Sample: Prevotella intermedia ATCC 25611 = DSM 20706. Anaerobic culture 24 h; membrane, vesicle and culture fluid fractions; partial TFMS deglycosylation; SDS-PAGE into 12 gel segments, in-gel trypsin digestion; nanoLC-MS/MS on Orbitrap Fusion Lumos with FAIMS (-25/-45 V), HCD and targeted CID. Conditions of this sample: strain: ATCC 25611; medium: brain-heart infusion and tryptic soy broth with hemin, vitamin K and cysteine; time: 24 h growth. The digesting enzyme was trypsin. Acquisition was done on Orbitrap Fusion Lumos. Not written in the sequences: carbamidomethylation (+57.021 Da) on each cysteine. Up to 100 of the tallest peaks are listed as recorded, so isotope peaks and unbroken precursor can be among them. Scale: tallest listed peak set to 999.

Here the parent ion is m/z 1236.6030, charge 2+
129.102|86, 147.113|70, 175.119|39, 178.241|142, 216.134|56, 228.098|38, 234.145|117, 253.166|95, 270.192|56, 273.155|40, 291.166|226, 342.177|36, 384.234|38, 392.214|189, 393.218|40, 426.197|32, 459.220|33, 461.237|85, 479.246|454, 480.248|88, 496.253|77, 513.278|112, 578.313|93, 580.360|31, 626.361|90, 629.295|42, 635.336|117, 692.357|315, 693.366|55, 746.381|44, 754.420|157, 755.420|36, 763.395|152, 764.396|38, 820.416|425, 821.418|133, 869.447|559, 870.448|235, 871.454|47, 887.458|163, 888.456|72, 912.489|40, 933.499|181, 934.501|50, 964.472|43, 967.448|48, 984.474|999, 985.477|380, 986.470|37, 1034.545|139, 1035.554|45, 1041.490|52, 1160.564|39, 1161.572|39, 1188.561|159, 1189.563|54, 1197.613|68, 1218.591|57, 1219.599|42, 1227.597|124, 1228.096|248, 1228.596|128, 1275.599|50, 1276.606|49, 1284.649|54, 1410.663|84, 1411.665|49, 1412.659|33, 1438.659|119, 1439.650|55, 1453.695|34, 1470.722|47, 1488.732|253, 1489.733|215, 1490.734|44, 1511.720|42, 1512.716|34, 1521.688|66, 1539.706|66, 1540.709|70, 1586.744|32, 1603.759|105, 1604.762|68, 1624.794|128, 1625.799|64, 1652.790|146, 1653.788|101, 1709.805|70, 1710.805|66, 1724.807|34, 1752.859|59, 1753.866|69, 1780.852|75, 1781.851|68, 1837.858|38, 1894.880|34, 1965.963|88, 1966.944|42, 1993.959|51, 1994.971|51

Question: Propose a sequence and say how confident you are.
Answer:
- LRNEIQDN[Deamidated]GFSYTLGAGGVSTGSK - 0.99

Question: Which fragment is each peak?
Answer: 129.102 = y1-H2O, 147.113 = y1, 216.134 = y2-H2O, 234.145 = y2, 253.166 = b2-NH3, 270.192 = b2, 273.155 = y3-H2O, 291.166 = y3, 384.234 = b3, 392.214 = y4, 393.218 = y4 M+1, 461.237 = y5-H2O, 479.246 = y5, 480.248 = y5 M+1, 496.253 = b4-NH3, 513.278 = b4, 578.313 = y6, 626.361 = b5, 635.336 = y7, 692.357 = y8, 693.366 = y8 M+1, 754.420 = b6, 755.420 = b6 M+1, 763.395 = y9, 764.396 = y9 M+1, 820.416 = y10, 821.418 = y10 M+1, 869.447 = b7, 870.448 = b7 M+1, 871.454 = b7 M+2, 933.499 = y11, 934.501 = y11 M+1, 967.448 = b8-NH3, 984.474 = b8, 985.477 = b8 M+1, 1034.545 = y12, 1035.554 = y12 M+1, 1041.490 = b9, 1160.564 = a10, 1161.572 = a10 M+1, 1188.561 = b10, 1189.563 = b10 M+1, 1197.613 = y13, 1227.597 = precursor-H2O 2+, 1228.096 = precursor-NH3 2+, 1228.596 = precursor-NH3 2+ M+1, 1275.599 = b11, 1276.606 = b11 M+1, 1284.649 = y14, 1410.663 = a12, 1411.665 = a12 M+1, 1412.659 = a12 M+2, 1438.659 = b12, 1439.650 = b12 M+1, 1470.722 = y16-H2O, 1488.732 = y16, 1489.733 = y16 M+1, 1490.734 = y16 M+2, 1511.720 = a13, 1512.716 = a13 M+1, 1521.688 = b13-H2O, 1539.706 = b13, 1540.709 = b13 M+1, 1586.744 = y17-NH3, 1603.759 = y17, 1604.762 = y17 M+1, 1624.794 = a14, 1625.799 = a14 M+1, 1652.790 = b14, 1653.788 = b14 M+1, 1709.805 = b15, 1710.805 = b15 M+1, 1752.859 = a16, 1753.866 = a16 M+1, 1780.852 = b16, 1781.851 = b16 M+1, 1837.858 = b17, 1894.880 = b18, 1965.963 = a19, 1993.959 = b19, 1994.971 = b19 M+1